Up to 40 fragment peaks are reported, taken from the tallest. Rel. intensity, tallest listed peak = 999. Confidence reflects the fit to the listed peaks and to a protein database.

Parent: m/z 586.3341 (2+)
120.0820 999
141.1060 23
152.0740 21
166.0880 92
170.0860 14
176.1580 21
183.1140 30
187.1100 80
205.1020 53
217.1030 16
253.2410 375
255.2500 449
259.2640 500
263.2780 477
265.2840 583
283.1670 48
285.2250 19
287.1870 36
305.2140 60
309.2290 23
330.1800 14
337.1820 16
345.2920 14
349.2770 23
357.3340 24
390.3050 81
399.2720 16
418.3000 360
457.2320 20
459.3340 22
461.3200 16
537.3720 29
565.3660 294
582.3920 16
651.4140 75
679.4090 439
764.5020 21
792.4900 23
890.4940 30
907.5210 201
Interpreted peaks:
ion	m/z
imm(F)	120.0820
y1	166.0880
cleaved tag	305.2140
a1	390.3050
b1	418.3000
a2	537.3720
b2	565.3660
a3	651.4140
b3	679.4090
a4	764.5020
b4	792.4900
b5-NH3	890.4940
b5	907.5210
Best match: [+304.2071]-LFNLDVF (secure)
Modifications: a TMTpro tag on the N-terminus
Formula: C51[13C]7H87N9[15N]2O14
Monoisotopic mass: 1170.6610 Da
Precursor error: -6.2 ppm
Precursor neutral mass: 1170.654 Da
Stretches of unproven order: none

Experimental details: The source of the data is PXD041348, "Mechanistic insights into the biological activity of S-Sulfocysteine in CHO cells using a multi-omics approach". Sample species: Cricetulus griseus. Conditions of this sample: run type: fraction series; strain: CHO-K1 GS; material: cells; extract: tryptic peptides, high pH reversed-phase fraction; fraction: fraction 3. Proteolytic enzyme: trypsin. For these measurements the instrument was timsTOF Pro.